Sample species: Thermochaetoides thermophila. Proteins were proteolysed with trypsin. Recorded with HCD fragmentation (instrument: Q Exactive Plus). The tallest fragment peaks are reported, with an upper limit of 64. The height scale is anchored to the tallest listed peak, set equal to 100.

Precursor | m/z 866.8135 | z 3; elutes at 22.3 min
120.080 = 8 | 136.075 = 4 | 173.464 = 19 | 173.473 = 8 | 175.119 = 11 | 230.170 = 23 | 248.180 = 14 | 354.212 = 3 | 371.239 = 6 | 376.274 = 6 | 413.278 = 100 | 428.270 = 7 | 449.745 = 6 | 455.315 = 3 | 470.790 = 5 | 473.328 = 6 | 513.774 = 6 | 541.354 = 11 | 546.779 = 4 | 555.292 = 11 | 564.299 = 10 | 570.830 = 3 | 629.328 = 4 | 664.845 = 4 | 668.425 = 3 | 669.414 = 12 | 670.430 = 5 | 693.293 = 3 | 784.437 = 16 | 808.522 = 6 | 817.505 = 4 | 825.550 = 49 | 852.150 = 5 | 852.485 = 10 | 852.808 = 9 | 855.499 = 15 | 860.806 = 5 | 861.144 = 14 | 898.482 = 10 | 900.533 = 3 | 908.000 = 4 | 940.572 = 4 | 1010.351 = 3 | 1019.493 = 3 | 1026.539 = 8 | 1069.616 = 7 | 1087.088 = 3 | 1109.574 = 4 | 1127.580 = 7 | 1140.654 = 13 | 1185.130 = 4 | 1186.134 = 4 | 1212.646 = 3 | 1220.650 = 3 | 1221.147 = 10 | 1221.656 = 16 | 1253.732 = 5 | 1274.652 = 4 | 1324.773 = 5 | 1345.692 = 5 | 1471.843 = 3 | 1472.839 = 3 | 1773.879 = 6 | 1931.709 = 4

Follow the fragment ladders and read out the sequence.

With a charge of 3+, the precursor at m/z 866.8135 amounts to 2597.419 Da as a neutral molecule.

Starting from water plus a proton (19.018), the y series reads from the C-terminus:
y1 175.119: +156.101 = R
y3 371.239: +196.120 = tentatively P + V, order unknown
y5 825.550: +454.311 = tentatively K(+229.16) + P, order unknown
y6 940.572: +115.022 = D
y7 1069.616: +129.044 = E
y8 1140.654: +71.038 = A
y9 1253.732: +113.078 = L/I
y10 1324.773: +71.041 = A
y11 1471.843: +147.070 = F
What is left from the last y ion to MH+: 1126.58 = an open gap

For the b series, read from the N-terminus and start from a proton (1.007):
b2 428.270: +427.263 = tentatively P + T, after taking off the terminal +229.16, order unknown
b3 541.354: +113.084 = L/I
b4 669.414: +128.060 = Q
b5 784.437: +115.023 = D
b6 898.482: +114.045 = N
b7 1026.539: +128.057 = Q
b8 1127.580: +101.041 = T
b9 1274.652: +147.072 = F
b10 1345.692: +71.040 = A
b ion 1773.879: +428.187 = an open gap

Result: <427.263>LQDNQTFALAED<454.311><196.120>R, incomplete where a mass is shown. Any L could be I.

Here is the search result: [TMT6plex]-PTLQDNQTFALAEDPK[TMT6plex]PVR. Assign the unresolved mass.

- [TMT6plex]-PT: calculated 427.263, observed 427.263
- PK[TMT6plex]: calculated 454.311, observed 454.311
- PV: calculated 196.121, observed 196.120
The whole peptide comes to 2597.422 Da, against 2597.419 measured.

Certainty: 99%
Peak labels: 175.119 is y1; 371.239 is y3; 825.550 is y5; 413.278 is y5^2; 940.572 is y6; 470.790 is y6^2; 1069.616 is y7; 1140.654 is y8; 570.830 is y8^2; 1253.732 is y9; 1324.773 is y10; 1471.843 is y11; 908.000 is y14^2; 428.270 is b2; 541.354 is b3; 669.414 is b4; 784.437 is b5; 898.482 is b6; 1026.539 is b7; 1127.580 is b8; 1274.652 is b9; 1345.692 is b10; 1773.879 is b14; 354.212 is y3-NH3; 808.522 is y5-NH3; 1109.574 is b8-H2O; 860.806 is prec-H2O^3; 861.144 is prec-NH3^3; 455.315 is PK[TMT6plex] internal; 120.080 is imm(F); 230.170 is intact tag; 1472.839 is y11 iso1